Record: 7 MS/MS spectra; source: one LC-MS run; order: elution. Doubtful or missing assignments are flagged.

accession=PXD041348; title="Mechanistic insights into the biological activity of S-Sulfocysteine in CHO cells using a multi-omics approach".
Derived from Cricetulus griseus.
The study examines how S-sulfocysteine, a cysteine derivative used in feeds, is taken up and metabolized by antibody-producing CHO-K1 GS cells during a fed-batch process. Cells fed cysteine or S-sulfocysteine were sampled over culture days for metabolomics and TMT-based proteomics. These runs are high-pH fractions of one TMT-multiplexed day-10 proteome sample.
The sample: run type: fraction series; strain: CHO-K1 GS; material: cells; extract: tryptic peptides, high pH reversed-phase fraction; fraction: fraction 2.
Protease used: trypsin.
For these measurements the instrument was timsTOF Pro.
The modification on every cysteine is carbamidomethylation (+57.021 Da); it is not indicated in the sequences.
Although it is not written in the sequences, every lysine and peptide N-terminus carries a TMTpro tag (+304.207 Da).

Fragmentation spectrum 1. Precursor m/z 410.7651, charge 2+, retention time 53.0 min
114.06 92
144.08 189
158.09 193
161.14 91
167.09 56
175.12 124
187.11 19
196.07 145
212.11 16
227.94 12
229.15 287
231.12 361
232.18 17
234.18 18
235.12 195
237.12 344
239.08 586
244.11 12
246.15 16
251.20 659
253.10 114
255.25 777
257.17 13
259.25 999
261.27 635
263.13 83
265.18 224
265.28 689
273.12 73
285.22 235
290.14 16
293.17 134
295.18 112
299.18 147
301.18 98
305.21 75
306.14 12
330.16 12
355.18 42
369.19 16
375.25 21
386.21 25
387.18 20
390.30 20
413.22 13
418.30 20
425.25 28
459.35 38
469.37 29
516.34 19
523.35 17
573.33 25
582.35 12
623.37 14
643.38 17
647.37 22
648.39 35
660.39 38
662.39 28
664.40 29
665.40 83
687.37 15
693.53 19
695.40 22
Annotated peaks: none made
Rank 1: none found

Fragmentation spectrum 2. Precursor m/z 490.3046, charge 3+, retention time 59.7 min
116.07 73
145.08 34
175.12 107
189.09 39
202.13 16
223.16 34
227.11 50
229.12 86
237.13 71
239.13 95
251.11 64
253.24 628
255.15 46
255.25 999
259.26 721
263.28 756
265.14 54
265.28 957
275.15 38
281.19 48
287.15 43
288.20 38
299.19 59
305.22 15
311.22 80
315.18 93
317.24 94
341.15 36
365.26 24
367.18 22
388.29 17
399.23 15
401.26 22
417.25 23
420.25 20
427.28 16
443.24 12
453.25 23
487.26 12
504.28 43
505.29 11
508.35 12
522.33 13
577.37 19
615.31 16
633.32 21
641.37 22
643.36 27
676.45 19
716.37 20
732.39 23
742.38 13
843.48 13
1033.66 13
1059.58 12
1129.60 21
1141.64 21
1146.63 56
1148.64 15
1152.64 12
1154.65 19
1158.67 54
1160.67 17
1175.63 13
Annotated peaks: 175.12 is y1, 288.20 is y2, 305.22 is whole tag, 399.23 is y3-H2O, 417.25 is y3, 487.26 is y4-NH3, 504.28 is y4, 732.39 is y6
Rank 1: KEVSELR
Match probability: 85%
Other candidates: something else (15%)
Intensity explained: 5%

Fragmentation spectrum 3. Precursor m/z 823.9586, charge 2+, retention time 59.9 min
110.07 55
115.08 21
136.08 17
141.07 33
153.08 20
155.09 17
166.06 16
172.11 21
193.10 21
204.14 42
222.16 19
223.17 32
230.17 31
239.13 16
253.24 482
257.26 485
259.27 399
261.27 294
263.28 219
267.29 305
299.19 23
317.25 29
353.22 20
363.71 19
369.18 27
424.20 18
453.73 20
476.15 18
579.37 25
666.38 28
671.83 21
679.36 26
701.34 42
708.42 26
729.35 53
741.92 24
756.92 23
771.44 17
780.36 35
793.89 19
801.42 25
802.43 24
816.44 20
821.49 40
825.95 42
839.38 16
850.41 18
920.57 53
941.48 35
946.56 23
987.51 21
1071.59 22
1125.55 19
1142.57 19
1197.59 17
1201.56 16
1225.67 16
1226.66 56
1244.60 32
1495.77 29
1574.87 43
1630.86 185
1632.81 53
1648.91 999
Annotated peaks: none made
Rank 1: no confident match

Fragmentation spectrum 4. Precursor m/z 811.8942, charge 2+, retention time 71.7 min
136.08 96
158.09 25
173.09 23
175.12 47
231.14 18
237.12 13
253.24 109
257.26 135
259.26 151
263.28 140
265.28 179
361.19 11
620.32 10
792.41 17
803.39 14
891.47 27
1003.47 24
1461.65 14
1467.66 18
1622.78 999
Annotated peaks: none made
Rank 1: unidentified

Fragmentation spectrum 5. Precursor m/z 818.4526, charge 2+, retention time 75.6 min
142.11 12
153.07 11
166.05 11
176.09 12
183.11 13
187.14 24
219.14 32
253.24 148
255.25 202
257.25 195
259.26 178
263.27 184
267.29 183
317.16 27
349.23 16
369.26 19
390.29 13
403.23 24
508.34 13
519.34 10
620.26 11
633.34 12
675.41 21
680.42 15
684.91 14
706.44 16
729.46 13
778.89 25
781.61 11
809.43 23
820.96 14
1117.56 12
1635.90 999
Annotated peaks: 519.34 is b2, 809.43 is precursor-H2O++, 1117.56 is y10, 1635.90 is precursor
Rank 1: TLQGTLSQAQER
Match probability: 45%
Other candidates: something else (55%)

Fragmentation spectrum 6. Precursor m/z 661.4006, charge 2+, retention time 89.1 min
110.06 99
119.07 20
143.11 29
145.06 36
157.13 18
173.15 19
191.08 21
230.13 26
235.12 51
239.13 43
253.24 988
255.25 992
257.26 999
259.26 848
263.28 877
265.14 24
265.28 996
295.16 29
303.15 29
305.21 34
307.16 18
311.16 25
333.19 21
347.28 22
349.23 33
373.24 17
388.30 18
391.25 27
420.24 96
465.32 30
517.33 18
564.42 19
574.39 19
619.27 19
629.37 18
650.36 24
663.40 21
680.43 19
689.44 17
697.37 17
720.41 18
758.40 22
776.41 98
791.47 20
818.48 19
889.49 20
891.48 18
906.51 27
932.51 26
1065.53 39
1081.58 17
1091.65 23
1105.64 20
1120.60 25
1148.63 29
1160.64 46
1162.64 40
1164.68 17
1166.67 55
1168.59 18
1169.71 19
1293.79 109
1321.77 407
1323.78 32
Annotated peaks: none made
Rank 1: not identified

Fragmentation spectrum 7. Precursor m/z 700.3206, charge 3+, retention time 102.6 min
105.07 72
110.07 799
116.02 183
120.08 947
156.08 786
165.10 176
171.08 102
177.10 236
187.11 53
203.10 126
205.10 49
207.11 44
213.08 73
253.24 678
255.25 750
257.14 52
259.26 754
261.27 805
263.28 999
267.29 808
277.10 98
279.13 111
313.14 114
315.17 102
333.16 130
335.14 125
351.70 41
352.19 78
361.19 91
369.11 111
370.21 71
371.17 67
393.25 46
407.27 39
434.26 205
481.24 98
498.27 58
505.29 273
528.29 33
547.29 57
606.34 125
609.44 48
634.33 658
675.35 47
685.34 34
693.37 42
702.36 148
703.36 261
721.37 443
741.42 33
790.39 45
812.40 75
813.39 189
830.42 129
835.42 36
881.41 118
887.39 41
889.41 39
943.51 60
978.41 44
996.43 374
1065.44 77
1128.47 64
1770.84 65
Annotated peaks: none made
Rank 1: unidentified